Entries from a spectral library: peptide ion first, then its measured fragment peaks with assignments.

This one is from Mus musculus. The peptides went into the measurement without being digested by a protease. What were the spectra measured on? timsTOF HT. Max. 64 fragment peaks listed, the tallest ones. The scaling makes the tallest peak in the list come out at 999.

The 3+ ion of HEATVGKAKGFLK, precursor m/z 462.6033
267.11 236 b2
320.14 136 b3-18
332.21 77 y6^2
338.14 140 b3
360.73 72
361.19 68
374.71 78
385.26 89 int. GKAK
387.75 111 y7-17^2
389.71 85
404.23 86 int. AKGF
404.91 343
415.77 68
421.18 148 b4-18
421.19 96
424.77 232 y8^2
439.19 355 b4
456.61 104 precursor-18^3
464.29 303 y4
487.80 74
490.77 67
492.26 290
506.27 75
517.31 99
526.33 82
533.66 69
537.24 75
538.24 85
538.26 108 b5
549.81 152
551.84 72 y11-17^2
560.33 103
560.35 278 y11^2
560.37 91
563.31 76
563.80 69
563.81 90 b11^2
563.82 83
564.30 81
564.31 153
574.37 72
587.87 70
589.34 72
592.38 414 y5
595.27 126
595.28 138 b6
606.36 141
606.85 166
611.83 75 b12-17^2
612.32 87
613.31 86
616.36 132 y12-17^2
620.35 624 b12^2
620.87 69
624.87 292 y12^2
629.35 381
663.42 999 y6
713.43 93
791.53 100 y7
794.43 99
818.48 96
848.53 442 y8
974.60 75
1102.62 69
Match probability: 99%

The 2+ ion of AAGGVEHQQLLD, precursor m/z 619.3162
249.13 143
257.12 156 b4
276.14 142
314.09 171
346.16 189
375.68 178 b8^2
415.72 138
431.20 275 b9-17^2
439.70 167
439.71 595 b9^2
446.73 505
461.25 286
468.77 180
474.25 277
482.24 218 y8-18^2
482.26 722
484.22 151
487.74 332 b10-17^2
496.25 344 b10^2
510.29 149
513.26 207
524.31 153
526.26 211
526.79 153
538.80 308
544.32 311
548.28 179 y10^2
552.79 437 b11^2
557.33 138
580.29 157
583.28 149
595.30 149
598.31 152 y5-18
603.62 195
604.34 226
609.85 151
610.80 197 precursor-17^2
612.36 224
616.37 195
622.30 224 b7
641.76 202
643.32 208
654.41 170
672.41 145
713.89 149
717.30 143
737.33 136
746.42 138
750.38 153
752.36 151
767.44 145
780.72 142
797.20 167
807.37 161
816.34 137
840.77 153
878.40 620 b9
879.41 652 b9 13C
921.47 151
957.46 138
976.47 178
991.50 999 b10
1095.54 165 y10
1096.54 231
Match probability: 99%